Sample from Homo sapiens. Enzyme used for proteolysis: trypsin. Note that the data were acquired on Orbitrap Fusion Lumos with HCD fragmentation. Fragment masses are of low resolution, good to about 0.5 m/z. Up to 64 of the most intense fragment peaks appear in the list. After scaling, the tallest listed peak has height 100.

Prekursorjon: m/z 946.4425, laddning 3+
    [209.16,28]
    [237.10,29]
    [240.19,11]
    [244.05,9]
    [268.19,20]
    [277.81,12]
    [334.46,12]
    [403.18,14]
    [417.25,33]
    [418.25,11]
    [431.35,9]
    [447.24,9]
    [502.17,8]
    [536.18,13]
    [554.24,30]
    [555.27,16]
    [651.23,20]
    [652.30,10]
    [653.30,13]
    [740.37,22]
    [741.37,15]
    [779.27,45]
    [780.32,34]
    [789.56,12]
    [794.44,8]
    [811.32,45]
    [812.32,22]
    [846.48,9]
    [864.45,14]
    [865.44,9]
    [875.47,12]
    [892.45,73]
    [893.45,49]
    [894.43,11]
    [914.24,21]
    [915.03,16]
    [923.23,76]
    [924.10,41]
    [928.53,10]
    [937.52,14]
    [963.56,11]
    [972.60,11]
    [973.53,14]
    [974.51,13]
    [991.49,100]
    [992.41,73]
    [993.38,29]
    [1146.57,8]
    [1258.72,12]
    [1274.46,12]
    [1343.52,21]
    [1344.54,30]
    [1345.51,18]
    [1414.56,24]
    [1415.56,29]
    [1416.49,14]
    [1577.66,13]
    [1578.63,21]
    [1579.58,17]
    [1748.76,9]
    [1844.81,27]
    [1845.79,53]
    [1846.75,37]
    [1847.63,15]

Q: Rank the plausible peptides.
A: HVNGQDQIVPGLYACGEAACASVHGANR
Assignment confidence: 99%

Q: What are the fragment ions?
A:
209.16,a2 or y4++
237.10,b2
277.81,y5++
417.25,y4
418.25,y4 isotope
536.18,b5
554.24,y5
651.23,b6
652.30,b6 isotope
653.30,y6
740.37,y7
779.27,b7
789.56,b15-H2O++
794.44,y8-NH3
811.32,y8
812.32,y8 isotope
864.45,a8
875.47,y18++
892.45,b8
893.45,b8 isotope
973.53,y20++ or b9-H2O
991.49,b9
992.41,b9 isotope
1258.72,b12

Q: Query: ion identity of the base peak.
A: The signal at m/z 991.49 is annotated b9: the first 9 residues (HVNGQDQIV), charge 1+.

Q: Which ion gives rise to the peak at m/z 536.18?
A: You are looking at b5 at m/z 536.18, which corresponds to the first 5 residues (HVNGQ), charge 1+.